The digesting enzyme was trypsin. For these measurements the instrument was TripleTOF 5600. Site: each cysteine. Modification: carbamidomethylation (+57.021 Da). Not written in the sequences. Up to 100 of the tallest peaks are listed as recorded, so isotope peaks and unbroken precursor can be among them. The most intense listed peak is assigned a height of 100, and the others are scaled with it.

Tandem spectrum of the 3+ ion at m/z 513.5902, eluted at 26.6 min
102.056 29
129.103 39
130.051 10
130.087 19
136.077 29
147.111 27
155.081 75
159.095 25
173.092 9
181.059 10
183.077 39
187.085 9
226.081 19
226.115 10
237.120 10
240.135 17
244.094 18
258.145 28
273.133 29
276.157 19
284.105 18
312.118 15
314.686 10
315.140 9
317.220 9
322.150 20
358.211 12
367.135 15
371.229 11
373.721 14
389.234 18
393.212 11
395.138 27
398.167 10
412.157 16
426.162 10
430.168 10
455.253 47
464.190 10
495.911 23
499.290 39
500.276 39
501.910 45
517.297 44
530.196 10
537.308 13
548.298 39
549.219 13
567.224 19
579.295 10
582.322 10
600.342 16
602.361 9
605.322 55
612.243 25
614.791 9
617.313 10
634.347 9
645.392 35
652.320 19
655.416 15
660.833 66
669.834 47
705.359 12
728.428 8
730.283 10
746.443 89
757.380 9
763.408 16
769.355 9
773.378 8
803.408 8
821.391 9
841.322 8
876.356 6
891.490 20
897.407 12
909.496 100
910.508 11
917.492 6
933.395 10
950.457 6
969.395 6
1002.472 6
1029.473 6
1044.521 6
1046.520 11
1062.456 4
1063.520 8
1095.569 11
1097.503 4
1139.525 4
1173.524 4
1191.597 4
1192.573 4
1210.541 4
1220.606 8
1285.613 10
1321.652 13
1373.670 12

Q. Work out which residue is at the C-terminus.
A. Lysine (K).

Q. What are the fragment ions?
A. 147.111 -> y1 | 276.157 -> y2 | 389.234 -> y3 | 517.297 -> y4 | 645.392 -> y5 | 746.443 -> y6 | 373.721 -> y6++ | 909.496 -> y7 | 455.253 -> y7++ | 1095.569 -> y8 | 548.298 -> y8++ | 605.322 -> y9++ | 669.834 -> y10++ | 705.359 -> y11++ | 129.103 -> y1-H2O | 130.087 -> y1-NH3 | 258.145 -> y2-H2O | 371.229 -> y3-H2O | 499.290 -> y4-H2O | 500.276 -> y4-NH3 | 314.686 -> y5-NH3++ | 728.428 -> y6-H2O | 891.490 -> y7-H2O | 1191.597 -> y9-H2O | 1192.573 -> y9-NH3 | 1321.652 -> y10-NH3 | 660.833 -> y10-H2O++ | 183.077 -> b2-H2O | 312.118 -> b3-H2O | 426.162 -> b4-H2O | 612.243 -> b5-H2O | 876.356 -> b7-H2O | 102.056 -> a1 | 173.092 -> a2 | 226.081 -> internal EN-H2O | 244.094 -> internal EN | 393.212 -> internal YTK | 412.157 -> internal ENW-H2O | 430.168 -> internal ENW | 464.190 -> internal NWY | 579.295 -> internal WYTK | 136.077 -> immonium Y

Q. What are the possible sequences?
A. EAENWYTKQLEK, firm

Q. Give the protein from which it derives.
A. Keratin, type I cytoskeletal 47 kDa-like (LOC109084359, A0A9Q9ZTI9), residues 320 to 331; it is shared, with other genes numbering 7.